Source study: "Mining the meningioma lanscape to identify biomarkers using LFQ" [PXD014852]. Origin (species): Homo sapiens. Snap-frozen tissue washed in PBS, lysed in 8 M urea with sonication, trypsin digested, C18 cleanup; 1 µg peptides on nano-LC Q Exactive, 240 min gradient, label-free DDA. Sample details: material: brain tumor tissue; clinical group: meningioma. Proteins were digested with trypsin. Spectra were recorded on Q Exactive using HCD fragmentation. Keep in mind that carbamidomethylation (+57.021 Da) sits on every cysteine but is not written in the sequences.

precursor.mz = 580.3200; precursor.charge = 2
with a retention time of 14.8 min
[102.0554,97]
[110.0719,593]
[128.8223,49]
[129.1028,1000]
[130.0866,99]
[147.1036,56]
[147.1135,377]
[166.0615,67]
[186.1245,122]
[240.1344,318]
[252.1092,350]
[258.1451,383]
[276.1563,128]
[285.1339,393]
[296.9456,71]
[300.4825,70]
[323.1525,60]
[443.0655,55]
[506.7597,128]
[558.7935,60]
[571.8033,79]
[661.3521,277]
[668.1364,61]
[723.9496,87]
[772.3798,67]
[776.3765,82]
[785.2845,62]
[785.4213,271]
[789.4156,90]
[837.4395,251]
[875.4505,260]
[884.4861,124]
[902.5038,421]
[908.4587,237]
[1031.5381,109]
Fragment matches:
* 147.1135 = y1
* 276.1563 = y2
* 661.3521 = y7
* 789.4156 = y8
* 902.5038 = y9
* 1031.5381 = y10
* 258.1451 = b2
* 785.4213 = b8
* 884.4861 = b9
* 129.1028 = y1-H2O
* 130.0866 = y1-NH3
* 772.3798 = y8-NH3
* 240.1344 = b2-H2O
* 571.8033 = precursor-NH3^2
* 102.0554 = imm. E
Best hit: KELQGSAAVEK (99%)
Mods: none; Error: +0.9 ppm; From protein: Monoacylglycerol lipase ABHD6 (ABHD6, Q9BV23); Organism: Homo sapiens; Neutral mass: 1158.625 Da; Termini: one end was not made by the enzyme